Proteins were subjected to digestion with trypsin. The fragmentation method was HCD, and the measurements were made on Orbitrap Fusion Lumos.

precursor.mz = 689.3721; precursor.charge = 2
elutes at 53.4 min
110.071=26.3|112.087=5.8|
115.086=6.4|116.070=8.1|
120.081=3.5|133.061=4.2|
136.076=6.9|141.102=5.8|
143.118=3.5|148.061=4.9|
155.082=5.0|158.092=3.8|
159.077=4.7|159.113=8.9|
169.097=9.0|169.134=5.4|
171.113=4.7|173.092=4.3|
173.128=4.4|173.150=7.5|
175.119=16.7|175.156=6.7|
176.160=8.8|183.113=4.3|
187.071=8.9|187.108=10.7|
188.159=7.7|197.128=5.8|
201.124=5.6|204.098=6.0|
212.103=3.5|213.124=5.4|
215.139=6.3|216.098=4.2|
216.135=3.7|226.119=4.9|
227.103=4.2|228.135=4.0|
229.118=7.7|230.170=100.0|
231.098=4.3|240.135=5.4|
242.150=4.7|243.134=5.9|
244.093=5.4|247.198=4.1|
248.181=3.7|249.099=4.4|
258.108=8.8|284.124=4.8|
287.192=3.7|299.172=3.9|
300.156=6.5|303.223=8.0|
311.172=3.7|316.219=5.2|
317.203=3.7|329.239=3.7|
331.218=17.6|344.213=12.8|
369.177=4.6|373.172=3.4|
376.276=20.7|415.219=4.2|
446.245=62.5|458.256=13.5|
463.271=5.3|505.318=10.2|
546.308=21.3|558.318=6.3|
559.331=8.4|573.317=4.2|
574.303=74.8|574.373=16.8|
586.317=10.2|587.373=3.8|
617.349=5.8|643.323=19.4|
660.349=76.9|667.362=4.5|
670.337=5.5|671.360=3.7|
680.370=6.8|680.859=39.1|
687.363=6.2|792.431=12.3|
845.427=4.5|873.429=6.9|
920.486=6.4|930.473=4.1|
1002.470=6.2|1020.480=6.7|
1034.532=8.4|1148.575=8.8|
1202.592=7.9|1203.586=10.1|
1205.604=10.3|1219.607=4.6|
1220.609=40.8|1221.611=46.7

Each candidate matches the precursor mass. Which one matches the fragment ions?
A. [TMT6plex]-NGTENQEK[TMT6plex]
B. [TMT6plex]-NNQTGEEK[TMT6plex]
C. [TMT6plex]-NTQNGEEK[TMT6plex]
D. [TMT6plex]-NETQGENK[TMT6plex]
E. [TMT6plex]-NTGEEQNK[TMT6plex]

B. Matches among the b and y ions: 6 for A, 11 for B, 8 for C, 5 for D and 4 for E.

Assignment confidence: almost certain, 99%
Explained peaks: tag ion 230.170; a1 316.219; b1 344.213; y1 376.276; b2 458.256; y2 505.318; a3 558.318; b3 586.317; b4-NH3 670.337; precursor-H2O++ 680.370; precursor-NH3++ 680.859; b4 687.363; y5 792.431; a6 845.427; b6 873.429; y6 920.486; b7 1002.470; y7 1034.532